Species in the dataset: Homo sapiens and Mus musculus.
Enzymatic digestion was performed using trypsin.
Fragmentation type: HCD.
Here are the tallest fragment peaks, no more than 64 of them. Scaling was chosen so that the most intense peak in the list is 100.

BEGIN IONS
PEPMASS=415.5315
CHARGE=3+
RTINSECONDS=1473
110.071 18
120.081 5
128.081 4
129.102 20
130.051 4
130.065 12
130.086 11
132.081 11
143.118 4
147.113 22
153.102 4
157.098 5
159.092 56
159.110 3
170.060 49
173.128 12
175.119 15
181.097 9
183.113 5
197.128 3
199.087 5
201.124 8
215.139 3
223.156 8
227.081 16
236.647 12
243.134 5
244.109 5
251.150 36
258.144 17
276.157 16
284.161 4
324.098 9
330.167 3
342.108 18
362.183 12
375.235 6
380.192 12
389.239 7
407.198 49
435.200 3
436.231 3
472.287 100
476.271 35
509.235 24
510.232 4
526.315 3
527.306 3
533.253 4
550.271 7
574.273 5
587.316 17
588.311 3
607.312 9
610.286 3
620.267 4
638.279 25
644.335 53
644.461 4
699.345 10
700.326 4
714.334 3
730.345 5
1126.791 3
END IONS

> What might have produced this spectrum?
  HLEEEMSLEK - 99%

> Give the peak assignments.
251.150 -> b(2), 476.271 -> y(4), 638.279 -> b(5), 509.235 -> b(4), 147.113 -> y(1), 129.102 -> y(1)-H2O, 110.071 -> H immonium, 258.144 -> y(2)-H2O, 276.157 -> y(2), 362.183 -> b(3)-H2O, 380.192 -> b(3), 130.086 -> y(1)-NH3, 607.312 -> y(5), 223.156 -> a(2), 389.239 -> y(3), 620.267 -> b(5)-H2O, 610.286 -> a(5), 330.167 -> SLE internal
Likely co-fragmented peptide: WGDPVTR [z=2] - 175.119 -> y(1), 244.109 -> b(2), 375.235 -> y(3), 472.287 -> y(4), 587.316 -> y(5), 644.335 -> y(6)